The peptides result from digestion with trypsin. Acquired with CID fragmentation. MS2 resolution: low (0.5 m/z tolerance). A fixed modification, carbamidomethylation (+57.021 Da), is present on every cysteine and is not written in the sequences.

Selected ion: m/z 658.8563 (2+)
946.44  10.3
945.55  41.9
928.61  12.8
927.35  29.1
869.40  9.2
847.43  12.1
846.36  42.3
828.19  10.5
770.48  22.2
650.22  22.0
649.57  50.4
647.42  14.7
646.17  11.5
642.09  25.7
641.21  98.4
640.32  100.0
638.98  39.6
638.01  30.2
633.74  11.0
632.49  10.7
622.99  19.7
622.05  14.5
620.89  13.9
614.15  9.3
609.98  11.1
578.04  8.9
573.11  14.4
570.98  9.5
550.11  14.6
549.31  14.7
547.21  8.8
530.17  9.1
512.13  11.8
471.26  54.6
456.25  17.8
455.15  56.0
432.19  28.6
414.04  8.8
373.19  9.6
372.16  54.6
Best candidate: SATSTVAEVVPQK [90%]
Modifications: none
Explained intensity: 35%
Cleavages seen: 4 of 12
Neutral mass: 1315.698 Da
Assigned peaks:
| m/z | ion |
|---|---|
| 372.16 | y3+ +PQK |
| 471.26 | y4+ +V |
| 770.48 | y7+ +AEV |
| 869.40 | y8+ +V |
| 547.21 | b6+ |
| 846.36 | b9+ +AEV |
| 945.55 | b10+ +V |
| 927.35 | b10-H2O+ |
| 649.57 | precursor-H2O++ |
| 373.19 | y3+ isotope |
| 847.43 | b9+ isotope |
| 946.44 | b10+ isotope |